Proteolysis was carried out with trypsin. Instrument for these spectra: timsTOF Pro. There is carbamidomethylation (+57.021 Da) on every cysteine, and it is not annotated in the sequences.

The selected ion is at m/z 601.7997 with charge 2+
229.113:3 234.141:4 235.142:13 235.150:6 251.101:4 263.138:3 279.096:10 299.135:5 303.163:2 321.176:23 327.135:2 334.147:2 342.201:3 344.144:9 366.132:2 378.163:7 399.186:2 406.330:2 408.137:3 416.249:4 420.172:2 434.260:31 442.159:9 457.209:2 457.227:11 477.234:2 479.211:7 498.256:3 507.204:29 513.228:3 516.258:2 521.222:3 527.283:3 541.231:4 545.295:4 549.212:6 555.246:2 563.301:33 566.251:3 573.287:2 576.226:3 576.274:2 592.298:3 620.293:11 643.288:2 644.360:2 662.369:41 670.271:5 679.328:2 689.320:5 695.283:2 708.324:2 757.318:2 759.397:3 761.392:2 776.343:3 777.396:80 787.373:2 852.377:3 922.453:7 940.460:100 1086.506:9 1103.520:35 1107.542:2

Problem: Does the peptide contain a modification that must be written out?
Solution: No.

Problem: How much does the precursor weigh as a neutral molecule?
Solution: The calculation (m/z − 1.00728) × 2 returns 1201.585 Da.

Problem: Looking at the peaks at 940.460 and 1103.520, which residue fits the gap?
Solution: The residue mass of tyrosine (Y) is 163.063, which matches the gap of 163.060.

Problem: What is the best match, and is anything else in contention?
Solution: VYYDVELSSK - confident

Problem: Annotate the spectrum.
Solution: {"y2": 234.14, "y3": 321.18, "y4": 434.26, "y5": 563.30, "y6": 662.37, "y7": 777.40, "y8": 940.46, "y9": 1103.52, "b2": 263.14, "b4": 541.23, "y3-18": 303.16, "y4-18": 416.25, "y5-18": 545.30, "y6-18": 644.36, "y8-18": 922.45, "a2": 235.14, "int YD-28": 251.10, "int YD": 279.10, "int YY-28": 299.14, "int YY": 327.14, "int VEL": 342.20, "int DVE": 344.14, "int YDV": 378.16, "int YYD": 442.16, "int DVEL": 457.23, "int YDVE": 507.20}

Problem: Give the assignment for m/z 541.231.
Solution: m/z 541.231: b4, the first 4 residues (VYYD), charge 1+.

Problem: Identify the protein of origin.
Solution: Thyroxine-binding globulin (LOC113049294, A0A6P6K887, Carassius auratus), residues 238 to 247.

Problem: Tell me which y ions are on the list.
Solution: y2, y3, y4, y5, y6, y7, y8 and y9.

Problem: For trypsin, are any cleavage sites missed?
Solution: It has none.